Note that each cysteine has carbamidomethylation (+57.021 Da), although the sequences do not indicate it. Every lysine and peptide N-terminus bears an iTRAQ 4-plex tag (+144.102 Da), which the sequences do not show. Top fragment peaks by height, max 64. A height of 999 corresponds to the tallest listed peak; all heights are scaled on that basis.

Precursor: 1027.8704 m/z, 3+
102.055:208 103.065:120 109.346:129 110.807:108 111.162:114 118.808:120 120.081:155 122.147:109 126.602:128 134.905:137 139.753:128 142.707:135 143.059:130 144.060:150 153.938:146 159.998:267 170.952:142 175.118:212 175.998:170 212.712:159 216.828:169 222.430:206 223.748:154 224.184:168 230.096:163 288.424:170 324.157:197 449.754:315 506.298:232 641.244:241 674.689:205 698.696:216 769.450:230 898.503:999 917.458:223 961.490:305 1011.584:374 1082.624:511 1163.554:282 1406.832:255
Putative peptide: LPLTEAELALIATPPEDSDMASLQQQR, 90%
PTMs: only the fixed ones; Molecular formula: C130[13C]3H221N34[15N]O46S; Precursor error: +2.3 ppm; Share of listed intensity explained: 41%; Bond coverage: 7 of 26; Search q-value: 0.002; Protein: Perilipin-3 (Plin3, Q9DBG5); Organism: Mus musculus
Interpreted peaks: [(175.118, "y1"), (961.490, "y8"), (1163.554, "y10"), (769.450, "b6"), (898.503, "b7"), (1011.584, "b8"), (1082.624, "b9"), (324.157, "PPE internal"), (641.244, "PPEDSD internal"), (102.055, "immonium E")]

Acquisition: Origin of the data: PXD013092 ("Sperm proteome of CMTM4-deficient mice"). The specimen is from Mus musculus. The sample: material: sperm; itraq mix: Cmtm4 knockout and wild type. The protease used was trypsin. Mass spectrometer used: Q Exactive.